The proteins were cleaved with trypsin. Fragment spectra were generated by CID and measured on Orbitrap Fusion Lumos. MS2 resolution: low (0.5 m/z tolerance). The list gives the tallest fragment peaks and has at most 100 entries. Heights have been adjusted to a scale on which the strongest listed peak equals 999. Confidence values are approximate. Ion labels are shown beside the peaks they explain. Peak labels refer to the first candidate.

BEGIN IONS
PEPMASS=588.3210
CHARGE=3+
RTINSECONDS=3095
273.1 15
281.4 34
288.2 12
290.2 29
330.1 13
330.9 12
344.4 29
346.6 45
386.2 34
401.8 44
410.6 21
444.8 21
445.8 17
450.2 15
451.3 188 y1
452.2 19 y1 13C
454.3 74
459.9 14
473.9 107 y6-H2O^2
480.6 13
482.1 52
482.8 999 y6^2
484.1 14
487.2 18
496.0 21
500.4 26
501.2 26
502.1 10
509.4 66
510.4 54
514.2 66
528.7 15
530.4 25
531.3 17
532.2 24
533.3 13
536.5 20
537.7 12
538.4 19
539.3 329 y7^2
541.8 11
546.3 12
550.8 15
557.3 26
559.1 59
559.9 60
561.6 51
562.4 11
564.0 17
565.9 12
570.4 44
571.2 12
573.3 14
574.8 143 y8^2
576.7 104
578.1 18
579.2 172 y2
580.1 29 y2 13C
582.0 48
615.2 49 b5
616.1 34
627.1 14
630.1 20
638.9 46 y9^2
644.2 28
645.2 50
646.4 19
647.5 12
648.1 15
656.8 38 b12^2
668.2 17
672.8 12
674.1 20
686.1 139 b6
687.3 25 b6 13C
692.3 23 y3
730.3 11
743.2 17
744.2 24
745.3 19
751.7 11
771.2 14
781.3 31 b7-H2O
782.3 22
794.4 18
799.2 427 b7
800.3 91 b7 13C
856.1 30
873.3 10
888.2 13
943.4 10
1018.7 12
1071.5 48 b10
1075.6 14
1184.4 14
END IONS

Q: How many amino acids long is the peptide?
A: 13 residues.

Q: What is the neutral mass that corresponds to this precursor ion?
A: From (m/z − 1.00728) × 3 we get 1761.941 Da.

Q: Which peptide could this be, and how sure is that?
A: {"IEDEQALGSQLQK(tmtpro)": "99%"}